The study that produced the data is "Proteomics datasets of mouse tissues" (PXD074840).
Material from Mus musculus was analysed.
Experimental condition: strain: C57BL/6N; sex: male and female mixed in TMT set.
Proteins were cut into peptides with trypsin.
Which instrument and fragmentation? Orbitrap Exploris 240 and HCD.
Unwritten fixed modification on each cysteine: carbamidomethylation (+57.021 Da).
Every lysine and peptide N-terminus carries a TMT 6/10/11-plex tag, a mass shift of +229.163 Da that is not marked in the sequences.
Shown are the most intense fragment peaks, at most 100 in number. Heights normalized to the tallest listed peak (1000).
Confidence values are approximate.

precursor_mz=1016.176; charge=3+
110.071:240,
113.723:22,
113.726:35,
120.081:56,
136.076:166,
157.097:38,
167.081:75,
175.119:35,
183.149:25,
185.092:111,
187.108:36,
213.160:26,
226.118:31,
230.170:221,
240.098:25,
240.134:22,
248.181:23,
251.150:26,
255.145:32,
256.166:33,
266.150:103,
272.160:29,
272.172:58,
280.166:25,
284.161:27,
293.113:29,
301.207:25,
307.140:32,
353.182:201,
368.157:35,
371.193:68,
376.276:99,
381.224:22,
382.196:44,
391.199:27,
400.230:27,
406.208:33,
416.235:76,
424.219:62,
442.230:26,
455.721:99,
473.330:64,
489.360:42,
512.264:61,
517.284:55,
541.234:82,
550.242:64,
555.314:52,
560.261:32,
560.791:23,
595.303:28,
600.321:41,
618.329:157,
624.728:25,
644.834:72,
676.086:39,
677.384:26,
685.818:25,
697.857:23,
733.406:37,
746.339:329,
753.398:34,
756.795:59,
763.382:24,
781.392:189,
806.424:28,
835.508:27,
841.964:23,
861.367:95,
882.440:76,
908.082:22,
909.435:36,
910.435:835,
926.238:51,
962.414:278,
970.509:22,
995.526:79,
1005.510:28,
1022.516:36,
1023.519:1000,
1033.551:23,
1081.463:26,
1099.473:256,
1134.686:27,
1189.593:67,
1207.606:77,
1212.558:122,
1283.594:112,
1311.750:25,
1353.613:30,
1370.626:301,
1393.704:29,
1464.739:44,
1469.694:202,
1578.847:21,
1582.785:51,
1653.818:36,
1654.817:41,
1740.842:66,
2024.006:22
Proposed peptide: ADTTYELPSVSALVSALHTDWCQPR
Match confidence: 0.99
PTMs: only the fixed ones | Matched intensity: 78% | Species: Mus musculus
Interpreted peaks: 110.071 = immonium H; 136.076 = immonium Y; 157.097 = int(PS-CO); 167.081 = int(PS-H2O); 175.119 = y_1; 185.092 = int(PS); 187.108 = int(SV); 213.160 = int(LV); 226.118 = int(QP); 230.170 = whole tag; 251.150 = int(LH); 255.145 = y_2-NH3; 266.150 = int(PSV-H2O); 272.160 = int(SAL); 272.172 = y_2; 284.161 = int(PSV); 293.113 = int(YE); 301.207 = b_1; 371.193 = int(PSVS); 400.230 = y_3; 416.235 = b_2; 442.230 = int(PSVSA); 517.284 = b_3; 541.234 = y_8-H2O++; 550.242 = y_8++; 555.314 = int(PSVSAL); 560.261 = y_4; 600.321 = b_4-H2O; 618.329 = b_4; 685.818 = y_11++; 746.339 = y_5; 753.398 = a_5; 763.382 = b_5-H2O; 781.392 = b_5; 861.367 = y_6; 882.440 = a_6; 910.435 = b_6; 962.414 = y_7; 995.526 = a_7; 1005.510 = b_7-H2O; 1023.519 = b_7; 1081.463 = y_8-H2O; 1099.473 = y_8; 1189.593 = b_9-H2O; 1207.606 = b_9; 1212.558 = y_9; 1283.594 = y_10; 1370.626 = y_11; 1393.704 = b_11; 1464.739 = b_12; 1469.694 = y_12; 1582.785 = y_13; 1653.818 = y_14; 1654.817 = y_14 M+1; 1740.842 = y_15; 2024.006 = y_18